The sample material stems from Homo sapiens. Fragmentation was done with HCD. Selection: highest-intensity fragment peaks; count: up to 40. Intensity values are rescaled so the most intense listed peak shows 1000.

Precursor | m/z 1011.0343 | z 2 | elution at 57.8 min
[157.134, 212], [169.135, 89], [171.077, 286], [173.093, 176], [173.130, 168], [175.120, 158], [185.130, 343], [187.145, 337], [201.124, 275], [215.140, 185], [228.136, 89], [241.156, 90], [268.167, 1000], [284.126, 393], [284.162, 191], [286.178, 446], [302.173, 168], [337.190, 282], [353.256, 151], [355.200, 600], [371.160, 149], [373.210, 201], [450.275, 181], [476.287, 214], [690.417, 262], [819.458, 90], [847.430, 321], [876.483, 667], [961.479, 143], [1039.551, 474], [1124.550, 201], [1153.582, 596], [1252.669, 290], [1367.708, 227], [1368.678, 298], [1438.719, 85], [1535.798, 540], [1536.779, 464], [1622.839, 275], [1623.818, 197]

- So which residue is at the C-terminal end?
  Arginine, i.e. R.

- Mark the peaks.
  - 268.167: b3-H2O
- 876.483: y8
- 1153.582: y10
- 1535.798: y14
- 1039.551: y9
- 286.178: b3
- 284.126: int PAD
- 185.130: b2
- 187.145: int TI-CO
- 1252.669: y11
- 201.124: int IS
- 690.417: y6
- 1367.708: y12
- 476.287: y4
- 157.134: a2
- 373.210: int ATIS
- 284.162: int TIS-H2O
- 215.140: int TI
- 173.093: int AT
- 302.173: int TIS
- 173.130: int IS-CO
- 175.120: y1
- 371.160: int SPAD
- 819.458: y7
- 1438.719: y13

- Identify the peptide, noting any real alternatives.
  {"IATISPADVNYGETLSTLR": 0.98}